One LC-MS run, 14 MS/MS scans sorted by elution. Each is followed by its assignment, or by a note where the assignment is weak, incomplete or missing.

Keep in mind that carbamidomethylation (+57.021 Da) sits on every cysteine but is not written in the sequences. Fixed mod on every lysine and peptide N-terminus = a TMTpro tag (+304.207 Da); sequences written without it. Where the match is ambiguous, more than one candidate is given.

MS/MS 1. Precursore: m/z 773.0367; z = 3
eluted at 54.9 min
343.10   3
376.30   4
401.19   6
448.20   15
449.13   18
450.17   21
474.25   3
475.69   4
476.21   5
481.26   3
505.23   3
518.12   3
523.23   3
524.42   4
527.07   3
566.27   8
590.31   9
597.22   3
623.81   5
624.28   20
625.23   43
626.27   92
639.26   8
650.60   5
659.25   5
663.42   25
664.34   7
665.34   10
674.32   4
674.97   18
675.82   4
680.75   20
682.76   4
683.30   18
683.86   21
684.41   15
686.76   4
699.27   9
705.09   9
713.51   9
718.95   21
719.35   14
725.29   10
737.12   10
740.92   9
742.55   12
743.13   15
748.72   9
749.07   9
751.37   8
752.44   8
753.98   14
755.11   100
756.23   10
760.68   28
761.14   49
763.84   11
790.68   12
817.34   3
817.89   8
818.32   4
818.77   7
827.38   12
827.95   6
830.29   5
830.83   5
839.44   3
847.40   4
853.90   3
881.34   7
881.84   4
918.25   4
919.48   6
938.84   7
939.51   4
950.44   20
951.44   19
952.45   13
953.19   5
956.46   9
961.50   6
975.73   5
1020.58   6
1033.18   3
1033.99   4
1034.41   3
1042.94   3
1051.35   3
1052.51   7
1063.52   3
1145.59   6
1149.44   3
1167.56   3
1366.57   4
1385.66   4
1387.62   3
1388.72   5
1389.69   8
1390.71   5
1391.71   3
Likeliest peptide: AEGTPSGGTSDTPTLDEYGR selected as M+2
ID confidence: strong, 90%
Competing matches: none
Peak labels:
| m/z | ion |
|---|---|
| 376.30 | b1 |
| 505.23 | b2 |
| 524.42 | y4 |
| 566.27 | b10-H2O(2+) |
| 639.26 | y5 |
| 663.42 | b4 |
| 664.34 | b4 13C |
| 683.30 | b12(2+) |
| 742.55 | b5-H2O |
| 752.44 | y6 |
| 847.40 | b6 |
| 950.44 | y8 |

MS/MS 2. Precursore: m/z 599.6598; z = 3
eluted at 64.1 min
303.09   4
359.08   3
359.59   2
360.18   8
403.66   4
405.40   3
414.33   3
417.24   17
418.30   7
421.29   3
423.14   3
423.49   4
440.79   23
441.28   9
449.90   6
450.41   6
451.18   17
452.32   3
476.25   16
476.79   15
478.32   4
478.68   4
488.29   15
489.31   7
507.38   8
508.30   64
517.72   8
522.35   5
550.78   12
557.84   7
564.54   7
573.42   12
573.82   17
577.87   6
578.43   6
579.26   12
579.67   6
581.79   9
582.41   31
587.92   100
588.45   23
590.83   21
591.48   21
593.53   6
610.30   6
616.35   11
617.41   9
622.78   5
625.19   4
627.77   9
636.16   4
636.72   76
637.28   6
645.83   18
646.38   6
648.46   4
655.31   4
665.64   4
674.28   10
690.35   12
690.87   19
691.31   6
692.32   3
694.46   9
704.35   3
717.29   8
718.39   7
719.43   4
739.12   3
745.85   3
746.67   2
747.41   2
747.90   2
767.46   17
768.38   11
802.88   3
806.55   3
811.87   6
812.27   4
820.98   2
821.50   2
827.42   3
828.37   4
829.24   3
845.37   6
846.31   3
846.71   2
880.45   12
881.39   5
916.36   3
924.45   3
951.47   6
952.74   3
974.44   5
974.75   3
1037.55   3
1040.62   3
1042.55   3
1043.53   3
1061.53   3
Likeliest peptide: LAYDIAQTQANQR selected as M+1
ID confidence: strong, 90%
Competing matches: none
Peak labels:
| m/z | ion |
|---|---|
| 417.24 | y3 |
| 440.79 | b5(2+) |
| 476.25 | b6(2+) |
| 488.29 | y4 |
| 590.83 | b8(2+) |
| 616.35 | y5 |
| 690.87 | b10(2+) |
| 767.46 | b4 |
| 768.38 | b4 13C |
| 845.37 | y7 |
| 846.31 | y7 13C |
| 880.45 | b5 |
| 881.39 | b5 13C |

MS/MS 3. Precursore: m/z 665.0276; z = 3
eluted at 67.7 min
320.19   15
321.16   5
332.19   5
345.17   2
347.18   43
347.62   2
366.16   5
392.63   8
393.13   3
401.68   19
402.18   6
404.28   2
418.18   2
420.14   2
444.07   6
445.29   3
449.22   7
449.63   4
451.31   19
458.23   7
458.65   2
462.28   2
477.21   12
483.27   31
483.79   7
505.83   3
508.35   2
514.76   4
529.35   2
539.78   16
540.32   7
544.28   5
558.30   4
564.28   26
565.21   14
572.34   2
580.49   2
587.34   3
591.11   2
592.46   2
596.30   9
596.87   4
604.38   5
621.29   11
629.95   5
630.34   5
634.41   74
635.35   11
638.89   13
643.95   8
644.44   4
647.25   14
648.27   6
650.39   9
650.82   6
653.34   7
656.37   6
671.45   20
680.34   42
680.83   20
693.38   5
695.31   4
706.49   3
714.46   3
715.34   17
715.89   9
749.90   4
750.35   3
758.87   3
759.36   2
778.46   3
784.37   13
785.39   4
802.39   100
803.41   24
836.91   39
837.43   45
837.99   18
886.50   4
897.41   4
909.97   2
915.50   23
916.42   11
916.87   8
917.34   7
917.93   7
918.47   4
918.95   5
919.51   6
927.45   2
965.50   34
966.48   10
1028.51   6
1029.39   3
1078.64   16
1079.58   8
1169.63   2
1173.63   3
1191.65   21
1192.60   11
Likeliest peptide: LTDPAYIIHTSGSTGR
ID confidence: very strong, 99%
Competing matches: none
Peak labels:
| m/z | ion |
|---|---|
| 401.68 | y8(2+) |
| 420.14 | y4 |
| 458.23 | y9(2+) |
| 477.21 | y5 |
| 483.27 | b6(2+) |
| 514.76 | y10(2+) |
| 539.78 | b7(2+) |
| 564.28 | y6 |
| 596.30 | y11(2+) or b8(2+) |
| 634.41 | b3 |
| 635.35 | b3 13C |
| 647.25 | y7-H2O |
| 671.45 | y13-H2O(2+) |
| 680.34 | y13(2+) |
| 715.34 | b10(2+) |
| 784.37 | y8-H2O or b5-H2O |
| 802.39 | y8 |
| 803.41 | y8 13C |
| 909.97 | b15(2+) |
| 915.50 | y9 |
| 916.42 | y9 13C |
| 965.50 | b6 |
| 966.48 | b6 13C |
| 1028.51 | y10 |
| 1029.39 | y10 13C |
| 1078.64 | b7 |
| 1079.58 | b7 13C |
| 1191.65 | y11 |
| 1192.60 | y11 13C |

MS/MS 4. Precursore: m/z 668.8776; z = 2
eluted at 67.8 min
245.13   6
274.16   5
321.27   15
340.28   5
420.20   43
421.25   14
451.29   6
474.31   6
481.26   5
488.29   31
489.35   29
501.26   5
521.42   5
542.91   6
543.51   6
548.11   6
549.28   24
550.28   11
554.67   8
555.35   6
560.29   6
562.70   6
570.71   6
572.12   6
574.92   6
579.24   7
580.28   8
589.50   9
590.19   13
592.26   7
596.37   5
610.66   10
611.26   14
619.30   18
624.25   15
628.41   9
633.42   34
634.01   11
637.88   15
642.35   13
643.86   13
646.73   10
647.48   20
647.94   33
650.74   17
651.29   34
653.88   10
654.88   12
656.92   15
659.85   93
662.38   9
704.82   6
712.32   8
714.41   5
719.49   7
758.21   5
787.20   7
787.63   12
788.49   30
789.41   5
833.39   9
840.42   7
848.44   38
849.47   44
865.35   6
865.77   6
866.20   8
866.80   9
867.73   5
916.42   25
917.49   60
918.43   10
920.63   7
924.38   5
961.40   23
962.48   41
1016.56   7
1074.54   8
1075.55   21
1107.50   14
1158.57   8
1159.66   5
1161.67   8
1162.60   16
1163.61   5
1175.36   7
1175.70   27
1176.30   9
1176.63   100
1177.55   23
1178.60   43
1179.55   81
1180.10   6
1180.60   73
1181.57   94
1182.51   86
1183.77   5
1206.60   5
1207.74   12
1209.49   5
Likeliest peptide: DELGEIISR selected as M+1
ID confidence: very strong, 99%
Competing matches: none
Peak labels:
| m/z | ion |
|---|---|
| 245.13 | y2-NH3 |
| 420.20 | b1 |
| 421.25 | b1 13C |
| 488.29 | y4 |
| 549.28 | b2 |
| 550.28 | b2 13C |
| 662.38 | b3 |
| 719.49 | b4 |
| 848.44 | b5 |
| 916.42 | y8 |
| 961.40 | b6 |
| 1074.54 | b7 |
| 1161.67 | b8 |

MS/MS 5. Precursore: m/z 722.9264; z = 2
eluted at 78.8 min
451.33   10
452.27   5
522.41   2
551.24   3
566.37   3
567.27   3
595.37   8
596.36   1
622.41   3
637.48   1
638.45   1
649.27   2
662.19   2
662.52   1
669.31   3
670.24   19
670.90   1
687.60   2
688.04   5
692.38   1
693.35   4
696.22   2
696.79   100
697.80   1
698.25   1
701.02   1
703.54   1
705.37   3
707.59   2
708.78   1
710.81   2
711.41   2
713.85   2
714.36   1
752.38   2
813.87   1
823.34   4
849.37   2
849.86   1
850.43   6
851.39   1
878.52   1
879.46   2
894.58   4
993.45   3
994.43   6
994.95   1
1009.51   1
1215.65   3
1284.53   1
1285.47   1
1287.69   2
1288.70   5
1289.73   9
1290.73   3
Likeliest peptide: FVAAWDK
ID confidence: strong, 90%
Competing matches: none
Peak labels:
| m/z | ion |
|---|---|
| 451.33 | y1 |
| 551.24 | b2 |
| 566.37 | y2 |
| 622.41 | b3 |
| 693.35 | b4 |
| 713.85 | precursor-H2O(2+) |
| 752.38 | y3 |
| 823.34 | y4 |
| 879.46 | b5 |
| 894.58 | y5 |
| 993.45 | y6 |
| 994.43 | b6 |

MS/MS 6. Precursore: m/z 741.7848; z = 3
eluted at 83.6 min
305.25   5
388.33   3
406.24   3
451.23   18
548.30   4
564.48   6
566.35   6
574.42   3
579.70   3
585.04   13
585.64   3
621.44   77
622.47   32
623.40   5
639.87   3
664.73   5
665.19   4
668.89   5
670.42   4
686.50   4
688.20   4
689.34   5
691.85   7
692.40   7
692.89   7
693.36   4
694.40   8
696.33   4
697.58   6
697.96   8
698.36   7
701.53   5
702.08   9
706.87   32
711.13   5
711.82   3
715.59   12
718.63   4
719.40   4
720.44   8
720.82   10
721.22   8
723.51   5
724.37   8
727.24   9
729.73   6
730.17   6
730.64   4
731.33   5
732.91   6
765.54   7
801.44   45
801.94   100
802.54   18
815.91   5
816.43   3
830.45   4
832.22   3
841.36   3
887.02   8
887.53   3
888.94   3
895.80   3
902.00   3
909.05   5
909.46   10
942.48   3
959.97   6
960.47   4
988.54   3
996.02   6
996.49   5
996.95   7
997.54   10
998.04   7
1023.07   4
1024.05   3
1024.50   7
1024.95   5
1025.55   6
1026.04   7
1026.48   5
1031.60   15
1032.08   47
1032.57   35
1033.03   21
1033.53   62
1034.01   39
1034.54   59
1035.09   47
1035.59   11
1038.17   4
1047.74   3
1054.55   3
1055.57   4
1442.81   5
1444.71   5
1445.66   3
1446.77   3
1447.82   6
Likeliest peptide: TWTFTLKDGLK selected as M+1
ID confidence: strong, 90%
Competing matches: none
Peak labels:
| m/z | ion |
|---|---|
| 406.24 | b1 |
| 451.23 | y1 |
| 585.04 | y5(2+) |
| 621.44 | y3 |
| 622.47 | y3 13C |
| 765.54 | y8(2+) |
| 801.94 | b8(2+) |
| 909.46 | y10(2+) |
| 1054.55 | b6 |

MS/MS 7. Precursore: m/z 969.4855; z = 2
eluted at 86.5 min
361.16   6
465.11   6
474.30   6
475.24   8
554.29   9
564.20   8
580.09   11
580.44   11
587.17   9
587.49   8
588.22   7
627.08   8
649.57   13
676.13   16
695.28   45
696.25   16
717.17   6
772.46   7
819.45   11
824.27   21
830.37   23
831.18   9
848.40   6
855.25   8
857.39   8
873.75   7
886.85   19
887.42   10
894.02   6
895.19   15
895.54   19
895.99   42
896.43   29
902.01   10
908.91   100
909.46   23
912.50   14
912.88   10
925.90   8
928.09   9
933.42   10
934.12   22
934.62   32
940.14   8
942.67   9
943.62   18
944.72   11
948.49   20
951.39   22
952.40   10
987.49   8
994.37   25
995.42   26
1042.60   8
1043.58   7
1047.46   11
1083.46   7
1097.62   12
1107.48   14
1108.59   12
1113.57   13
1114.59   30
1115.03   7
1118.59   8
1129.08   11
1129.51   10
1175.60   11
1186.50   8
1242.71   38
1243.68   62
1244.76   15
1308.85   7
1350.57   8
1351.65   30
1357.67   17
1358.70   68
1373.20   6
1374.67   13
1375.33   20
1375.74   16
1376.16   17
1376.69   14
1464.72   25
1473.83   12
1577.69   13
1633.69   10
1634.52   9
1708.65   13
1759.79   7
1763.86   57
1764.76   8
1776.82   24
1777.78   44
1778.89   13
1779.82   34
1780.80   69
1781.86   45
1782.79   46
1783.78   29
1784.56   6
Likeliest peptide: CDDEAVLN[Deamidated]EILADR
ID confidence: moderate, 65%
Competing matches: CDDEAVLNEILADR selected as M+1 (very weak, 20%)
Either deamidation, or the instrument picked a heavier isotope.
Peak labels (top candidate):
| m/z | ion |
|---|---|
| 361.16 | y3 |
| 474.30 | y4 |
| 580.44 | b2 |
| 587.49 | y5 |
| 695.28 | b3 |
| 696.25 | b3 13C |
| 824.27 | b4 |
| 895.54 | b5 |
| 994.37 | b6 |
| 1097.62 | y10-NH3 |
| 1107.48 | b7 |
| 1108.59 | b7 13C |
| 1114.59 | y10 |
| 1243.68 | y11 |
| 1244.76 | y11 13C |
| 1351.65 | b9 |
| 1358.70 | y12 |
| 1464.72 | b10 |
| 1473.83 | y13 |
| 1577.69 | b11 |
| 1763.86 | b13 |
| 1764.76 | b13 13C |

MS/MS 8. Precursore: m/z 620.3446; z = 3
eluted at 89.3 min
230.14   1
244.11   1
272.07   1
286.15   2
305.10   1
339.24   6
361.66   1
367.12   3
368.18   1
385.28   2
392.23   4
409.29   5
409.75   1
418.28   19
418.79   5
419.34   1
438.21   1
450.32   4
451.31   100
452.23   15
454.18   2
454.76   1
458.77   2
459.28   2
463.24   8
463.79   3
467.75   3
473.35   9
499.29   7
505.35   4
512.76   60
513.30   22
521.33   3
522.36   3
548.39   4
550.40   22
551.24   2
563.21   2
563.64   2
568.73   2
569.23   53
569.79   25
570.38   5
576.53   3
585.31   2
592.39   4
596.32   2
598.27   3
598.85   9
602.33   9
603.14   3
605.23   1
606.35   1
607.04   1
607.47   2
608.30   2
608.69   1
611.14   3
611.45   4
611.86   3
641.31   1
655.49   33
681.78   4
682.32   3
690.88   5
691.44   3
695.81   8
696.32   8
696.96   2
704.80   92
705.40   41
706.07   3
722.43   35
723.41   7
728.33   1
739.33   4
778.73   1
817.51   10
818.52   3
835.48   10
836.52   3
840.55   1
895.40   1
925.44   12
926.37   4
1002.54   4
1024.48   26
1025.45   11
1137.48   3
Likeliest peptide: DGDFWVLN[Deamidated]GVK
ID confidence: strong, 95%
Competing matches: none
Peak labels:
| m/z | ion |
|---|---|
| 392.23 | a1 |
| 418.28 | y5(2+) |
| 451.31 | y1 |
| 452.23 | y1 13C |
| 454.18 | b5-H2O(2+) |
| 463.24 | b5(2+) |
| 467.75 | y6(2+) |
| 512.76 | b6(2+) |
| 550.40 | y2 |
| 551.24 | y2 13C |
| 569.23 | b7(2+) |
| 592.39 | b3 |
| 607.47 | y3 |
| 655.49 | b9(2+) |
| 695.81 | b10-H2O(2+) |
| 704.80 | b10(2+) |
| 722.43 | y4 |
| 723.41 | y4 13C |
| 739.33 | b4 |
| 835.48 | y5 |
| 836.52 | y5 13C |
| 925.44 | b5 |
| 926.37 | b5 13C |
| 1024.48 | b6 |
| 1025.45 | b6 13C |

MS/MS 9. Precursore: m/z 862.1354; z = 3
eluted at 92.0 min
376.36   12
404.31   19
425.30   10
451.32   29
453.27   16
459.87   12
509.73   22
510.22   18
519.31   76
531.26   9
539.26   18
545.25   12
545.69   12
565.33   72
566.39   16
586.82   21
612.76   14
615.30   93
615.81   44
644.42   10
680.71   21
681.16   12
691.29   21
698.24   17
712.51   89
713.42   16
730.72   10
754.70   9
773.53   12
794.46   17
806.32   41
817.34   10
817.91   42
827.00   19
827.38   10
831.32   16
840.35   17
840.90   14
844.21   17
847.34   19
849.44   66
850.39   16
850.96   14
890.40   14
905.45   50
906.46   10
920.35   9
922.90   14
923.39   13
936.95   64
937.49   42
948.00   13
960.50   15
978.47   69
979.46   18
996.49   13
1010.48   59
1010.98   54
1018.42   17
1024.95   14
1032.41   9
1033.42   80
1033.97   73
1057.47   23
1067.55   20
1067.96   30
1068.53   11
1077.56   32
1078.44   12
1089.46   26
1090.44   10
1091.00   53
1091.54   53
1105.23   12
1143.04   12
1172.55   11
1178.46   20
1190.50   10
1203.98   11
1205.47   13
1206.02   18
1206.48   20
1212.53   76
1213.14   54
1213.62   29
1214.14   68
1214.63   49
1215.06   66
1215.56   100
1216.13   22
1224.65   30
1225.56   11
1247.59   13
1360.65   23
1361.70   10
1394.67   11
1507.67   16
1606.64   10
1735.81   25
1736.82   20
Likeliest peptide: VN[Deamidated]GDDVLATGLFVEHFNK
ID confidence: very strong, 98%
Competing matches: none
Peak labels:
| m/z | ion |
|---|---|
| 404.31 | b1 |
| 425.30 | y4(2+) |
| 451.32 | y1 |
| 519.31 | b2 |
| 539.26 | y6(2+) |
| 565.33 | y2 |
| 566.39 | y2 13C |
| 586.82 | b9-H2O(2+) |
| 612.76 | y7(2+) |
| 615.30 | b10-H2O(2+) |
| 681.16 | b11(2+) |
| 691.29 | b4 |
| 712.51 | y3 |
| 713.42 | y3 13C |
| 754.70 | b12(2+) |
| 806.32 | b5 |
| 840.35 | y12(2+) |
| 849.44 | y4 |
| 850.39 | y4 13C |
| 905.45 | b6 |
| 906.46 | b6 13C |
| 936.95 | b15(2+) |
| 948.00 | y14(2+) |
| 960.50 | y5-H2O |
| 978.47 | y5 |
| 979.46 | y5 13C |
| 1010.48 | b16(2+) |
| 1018.42 | b7 |
| 1033.42 | y16(2+) |
| 1067.55 | b17(2+) |
| 1077.56 | y6 |
| 1078.44 | y6 13C |
| 1089.46 | b8 |
| 1090.44 | b8 13C |
| 1091.00 | y17(2+) |
| 1172.55 | b9-H2O |
| 1190.50 | b9 |
| 1224.65 | y7 |
| 1225.56 | y7 13C |
| 1247.59 | b10 |
| 1360.65 | b11 |
| 1361.70 | b11 13C |
| 1394.67 | y9 |
| 1507.67 | b12 |
| 1735.81 | b14 |
| 1736.82 | b14 13C |

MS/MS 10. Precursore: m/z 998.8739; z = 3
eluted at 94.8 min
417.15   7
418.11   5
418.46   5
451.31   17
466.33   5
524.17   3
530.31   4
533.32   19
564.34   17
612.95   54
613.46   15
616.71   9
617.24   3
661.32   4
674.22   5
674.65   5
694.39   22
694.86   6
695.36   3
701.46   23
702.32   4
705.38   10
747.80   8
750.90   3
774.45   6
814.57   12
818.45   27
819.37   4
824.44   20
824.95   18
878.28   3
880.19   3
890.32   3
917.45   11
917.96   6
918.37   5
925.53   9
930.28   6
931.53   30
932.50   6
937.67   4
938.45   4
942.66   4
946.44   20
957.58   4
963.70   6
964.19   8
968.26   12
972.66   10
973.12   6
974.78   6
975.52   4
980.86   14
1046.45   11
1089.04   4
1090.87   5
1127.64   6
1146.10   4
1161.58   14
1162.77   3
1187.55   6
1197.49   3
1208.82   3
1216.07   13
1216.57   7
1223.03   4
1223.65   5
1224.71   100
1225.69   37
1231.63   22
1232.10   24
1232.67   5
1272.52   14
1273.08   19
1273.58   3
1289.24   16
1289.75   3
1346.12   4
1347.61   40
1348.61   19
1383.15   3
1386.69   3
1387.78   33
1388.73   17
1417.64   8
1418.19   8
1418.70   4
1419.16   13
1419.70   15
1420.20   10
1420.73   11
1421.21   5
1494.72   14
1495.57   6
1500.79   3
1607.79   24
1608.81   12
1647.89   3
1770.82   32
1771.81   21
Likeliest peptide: LN[Deamidated]GDIIDDADFIYPGQQLHLK
ID confidence: very strong, 98%
Competing matches: none
Peak labels:
| m/z | ion |
|---|---|
| 451.31 | y1 |
| 533.32 | b2 |
| 564.34 | y2 |
| 612.95 | y8(2+) |
| 694.39 | y9(2+) |
| 701.46 | y3 |
| 702.32 | y3 13C |
| 705.38 | b4 |
| 747.80 | b11(2+) |
| 750.90 | y10(2+) |
| 814.57 | y4 |
| 818.45 | b5 |
| 819.37 | b5 13C |
| 824.44 | y11(2+) |
| 917.45 | y13(2+) |
| 925.53 | y5-NH3 or b14-H2O(2+) |
| 931.53 | b6 |
| 932.50 | b6 13C |
| 942.66 | y5 |
| 1046.45 | b7 |
| 1089.04 | y16(2+) |
| 1127.64 | y7 |
| 1161.58 | b8 |
| 1162.77 | b8 13C |
| 1216.07 | b19(2+) |
| 1224.71 | y8 |
| 1225.69 | y8 13C |
| 1232.10 | y19(2+) |
| 1273.08 | b20(2+) |
| 1289.24 | y20(2+) |
| 1347.61 | b10 |
| 1348.61 | b10 13C |
| 1387.78 | y9 |
| 1388.73 | y9 13C |
| 1494.72 | b11 |
| 1495.57 | b11 13C |
| 1500.79 | y10 |
| 1607.79 | b12 |
| 1608.81 | b12 13C |
| 1647.89 | y11 |
| 1770.82 | b13 |
| 1771.81 | b13 13C |

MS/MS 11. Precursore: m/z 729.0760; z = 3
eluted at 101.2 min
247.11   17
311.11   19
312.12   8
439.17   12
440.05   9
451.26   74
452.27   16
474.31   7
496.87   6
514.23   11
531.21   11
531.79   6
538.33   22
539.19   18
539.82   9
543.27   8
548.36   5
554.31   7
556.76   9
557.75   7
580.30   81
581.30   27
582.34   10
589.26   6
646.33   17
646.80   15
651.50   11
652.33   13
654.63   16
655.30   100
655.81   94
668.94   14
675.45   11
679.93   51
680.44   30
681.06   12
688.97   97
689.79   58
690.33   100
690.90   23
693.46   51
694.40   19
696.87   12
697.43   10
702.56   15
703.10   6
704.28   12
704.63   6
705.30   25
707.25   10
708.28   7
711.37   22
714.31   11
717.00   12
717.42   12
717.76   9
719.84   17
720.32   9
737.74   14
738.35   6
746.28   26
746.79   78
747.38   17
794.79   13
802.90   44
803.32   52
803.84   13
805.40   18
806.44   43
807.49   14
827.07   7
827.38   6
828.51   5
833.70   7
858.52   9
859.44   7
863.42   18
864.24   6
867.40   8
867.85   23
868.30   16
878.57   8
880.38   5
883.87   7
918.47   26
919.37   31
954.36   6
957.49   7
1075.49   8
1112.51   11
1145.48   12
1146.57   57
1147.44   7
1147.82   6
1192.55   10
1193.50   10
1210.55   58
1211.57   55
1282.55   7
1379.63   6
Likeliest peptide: GPAWFNTNWLLEK selected as M+1
ID confidence: strong, 85%
Competing matches: another sequence or form (very weak, 15%)
Peak labels:
| m/z | ion |
|---|---|
| 451.26 | y1 |
| 452.27 | y1 13C |
| 496.87 | y5(2+) |
| 539.82 | b7(2+) |
| 580.30 | y2 |
| 581.30 | y2 13C |
| 675.45 | y3-H2O |
| 690.33 | b9(2+) |
| 693.46 | y3 |
| 694.40 | y3 13C |
| 746.79 | b10(2+) |
| 803.32 | b11(2+) |
| 806.44 | y4 |
| 807.49 | y4 13C |
| 858.52 | b12-H2O(2+) |
| 863.42 | b5 or y11(2+) |
| 867.85 | b12(2+) |
| 1192.55 | b8 |

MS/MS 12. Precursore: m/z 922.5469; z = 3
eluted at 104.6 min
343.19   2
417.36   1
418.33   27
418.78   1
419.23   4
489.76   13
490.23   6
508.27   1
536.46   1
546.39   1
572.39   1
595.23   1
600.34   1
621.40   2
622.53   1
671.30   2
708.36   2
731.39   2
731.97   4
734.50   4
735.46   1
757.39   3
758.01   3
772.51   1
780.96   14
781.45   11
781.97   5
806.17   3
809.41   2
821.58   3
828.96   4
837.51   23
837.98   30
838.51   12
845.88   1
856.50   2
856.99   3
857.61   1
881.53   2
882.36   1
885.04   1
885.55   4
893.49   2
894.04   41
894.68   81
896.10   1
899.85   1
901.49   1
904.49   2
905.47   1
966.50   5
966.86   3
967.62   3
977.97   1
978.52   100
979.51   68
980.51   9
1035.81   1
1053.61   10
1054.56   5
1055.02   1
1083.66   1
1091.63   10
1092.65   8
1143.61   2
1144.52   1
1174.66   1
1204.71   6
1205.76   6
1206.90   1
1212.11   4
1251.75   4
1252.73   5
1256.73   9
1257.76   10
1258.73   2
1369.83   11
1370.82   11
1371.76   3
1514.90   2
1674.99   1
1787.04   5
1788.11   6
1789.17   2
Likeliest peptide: LPGPPSLSPTPLVLLPPLAEGAPAR selected as M+1
ID confidence: very strong, 99%
Competing matches: none
Peak labels:
| m/z | ion |
|---|---|
| 418.33 | b1 |
| 489.76 | y10(2+) |
| 572.39 | b3 |
| 731.39 | b12(2+) |
| 757.39 | y15(2+) |
| 780.96 | b13(2+) |
| 837.98 | b14(2+) |
| 856.99 | y17(2+) |
| 894.04 | b15(2+) |
| 966.50 | b7 |
| 978.52 | y10 |
| 979.51 | y10 13C |
| 1053.61 | b8 |
| 1054.56 | b8 13C |
| 1091.63 | y11 |
| 1092.65 | y11 13C |
| 1204.71 | y12 |
| 1251.75 | b10 |
| 1787.04 | b15 |
| 1788.11 | b15 13C |

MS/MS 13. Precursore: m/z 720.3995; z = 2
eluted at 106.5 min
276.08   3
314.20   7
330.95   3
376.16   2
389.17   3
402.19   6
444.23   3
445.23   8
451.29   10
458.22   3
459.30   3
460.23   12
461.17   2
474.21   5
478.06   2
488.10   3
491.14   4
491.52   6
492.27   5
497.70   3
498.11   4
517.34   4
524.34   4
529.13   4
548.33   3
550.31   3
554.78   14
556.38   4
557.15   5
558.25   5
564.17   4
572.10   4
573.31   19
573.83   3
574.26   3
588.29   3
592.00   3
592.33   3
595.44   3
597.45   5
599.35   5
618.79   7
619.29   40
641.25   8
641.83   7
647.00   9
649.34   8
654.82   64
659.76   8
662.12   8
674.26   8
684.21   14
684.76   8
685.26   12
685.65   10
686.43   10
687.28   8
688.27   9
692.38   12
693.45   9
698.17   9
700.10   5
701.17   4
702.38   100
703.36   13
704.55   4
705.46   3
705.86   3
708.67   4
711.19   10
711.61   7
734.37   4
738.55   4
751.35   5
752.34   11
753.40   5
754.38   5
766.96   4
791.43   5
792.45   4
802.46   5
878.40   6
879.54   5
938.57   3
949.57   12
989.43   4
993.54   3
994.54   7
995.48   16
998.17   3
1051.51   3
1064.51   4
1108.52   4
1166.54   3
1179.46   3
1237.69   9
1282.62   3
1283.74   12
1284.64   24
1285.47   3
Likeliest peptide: WFLDQ[Deamidated]LEAL
ID confidence: weak, 50%
Competing matches: WFLDQLEAL selected as M+1 (very weak, 10%); another sequence or form (weak, 40%)
Either deamidation, or the instrument picked a heavier isotope.
Peak labels (top candidate):
| m/z | ion |
|---|---|
| 314.20 | y3-H2O |
| 445.23 | y4 |
| 556.38 | y5-H2O |
| 711.19 | precursor-H2O(2+) |
| 751.35 | b3 |
| 802.46 | y7 |
| 949.57 | y8 |
| 995.48 | b5 |
| 1108.52 | b6 |
| 1237.69 | b7 |

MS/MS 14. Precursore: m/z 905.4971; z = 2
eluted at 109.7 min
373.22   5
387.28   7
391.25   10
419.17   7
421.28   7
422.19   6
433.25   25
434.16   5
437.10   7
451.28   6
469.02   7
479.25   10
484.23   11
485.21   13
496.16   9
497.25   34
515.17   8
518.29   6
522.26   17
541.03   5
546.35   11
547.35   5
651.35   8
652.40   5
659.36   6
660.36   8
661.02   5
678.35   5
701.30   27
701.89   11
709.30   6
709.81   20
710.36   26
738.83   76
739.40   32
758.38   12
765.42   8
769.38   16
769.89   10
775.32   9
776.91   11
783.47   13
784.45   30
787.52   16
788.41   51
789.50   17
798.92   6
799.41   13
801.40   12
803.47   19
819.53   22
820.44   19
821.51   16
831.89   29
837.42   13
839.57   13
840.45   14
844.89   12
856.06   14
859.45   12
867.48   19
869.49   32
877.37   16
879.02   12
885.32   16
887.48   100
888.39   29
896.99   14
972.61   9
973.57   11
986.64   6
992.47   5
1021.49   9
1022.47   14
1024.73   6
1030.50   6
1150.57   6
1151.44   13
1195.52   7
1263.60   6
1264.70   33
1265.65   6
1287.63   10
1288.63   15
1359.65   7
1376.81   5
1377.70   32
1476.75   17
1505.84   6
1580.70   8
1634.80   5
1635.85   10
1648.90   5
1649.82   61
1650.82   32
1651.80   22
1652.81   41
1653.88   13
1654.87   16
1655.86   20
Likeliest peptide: QILELAWEAFER selected as M+1
ID confidence: strong, 90%
Competing matches: none
Peak labels:
| m/z | ion |
|---|---|
| 419.17 | y6(2+) |
| 433.25 | b1 |
| 451.28 | y3 |
| 518.29 | a2 |
| 522.26 | y4 |
| 546.35 | b2 |
| 547.35 | b2 13C |
| 651.35 | y5 |
| 659.36 | b3 |
| 788.41 | b4 |
| 789.50 | b4 13C |
| 837.42 | y6 |
| 972.61 | b6 |
| 1021.49 | y8 |
| 1150.57 | y9 |
| 1263.60 | y10 |
| 1287.63 | b8 |
| 1359.65 | y11-NH3 |
| 1376.81 | y11 |
| 1505.84 | b10 |
| 1634.80 | b11 |

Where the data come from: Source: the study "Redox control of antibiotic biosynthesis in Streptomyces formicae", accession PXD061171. The biological material was derived from Streptomyces formicae. Sample details: material: whole-cell biomass; medium: SFM agar; time: 5 days growth. Proteins were cut into peptides with trypsin. Spectra were recorded on Orbitrap Eclipse using CID fragmentation. Fragments were measured at unit resolution, so match them within 0.5 m/z.